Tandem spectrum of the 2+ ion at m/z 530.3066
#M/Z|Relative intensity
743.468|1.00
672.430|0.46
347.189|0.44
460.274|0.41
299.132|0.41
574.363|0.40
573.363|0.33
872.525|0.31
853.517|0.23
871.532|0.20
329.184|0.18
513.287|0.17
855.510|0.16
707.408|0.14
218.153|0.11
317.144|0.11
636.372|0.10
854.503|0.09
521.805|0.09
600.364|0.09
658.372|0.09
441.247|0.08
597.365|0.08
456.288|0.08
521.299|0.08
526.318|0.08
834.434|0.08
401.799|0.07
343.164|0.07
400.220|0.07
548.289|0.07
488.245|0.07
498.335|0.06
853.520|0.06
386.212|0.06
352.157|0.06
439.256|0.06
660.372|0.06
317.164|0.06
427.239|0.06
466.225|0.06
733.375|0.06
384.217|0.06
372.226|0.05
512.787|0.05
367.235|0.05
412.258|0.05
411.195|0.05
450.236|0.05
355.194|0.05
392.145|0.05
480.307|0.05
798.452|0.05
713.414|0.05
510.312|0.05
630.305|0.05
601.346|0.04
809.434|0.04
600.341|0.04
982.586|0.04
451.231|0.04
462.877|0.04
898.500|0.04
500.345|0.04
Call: STQAVILEAK
Reliability: near certain
Modified residues: none
Formula: C46H82N12O16
Calculated mass: 1058.5972 Da
Precursor error: +1.4 ppm
Intensity explained: 55%
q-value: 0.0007
Order not fixed by the main ion series: S1-T2, A9-K10
Annotated peaks:
ion	m/z
y2	218.15
b3-H2O	299.13
b3	317.14
y3-H2O	329.18
y3	347.19
int. TQAV	400.22
int. QAVI	412.26
y4	460.27
p-H2O(2+)	521.30
p-H2O(2+)+i	521.81
y5	573.36
b6	600.34
y6	672.43
b7	713.41
y7	743.47
y8-H2O	853.52
y8-NH3	854.50
y8	871.53

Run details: Organism(s): Flavobacterium johnsoniae. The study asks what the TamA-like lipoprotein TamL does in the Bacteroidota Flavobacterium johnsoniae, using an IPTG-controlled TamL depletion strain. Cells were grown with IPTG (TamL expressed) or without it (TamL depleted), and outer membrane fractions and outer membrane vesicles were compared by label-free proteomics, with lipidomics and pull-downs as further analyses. Recorded for this sample: medium: CYE medium. Proteins were proteolysed with trypsin. The instrument in this experiment was timsTOF Pro.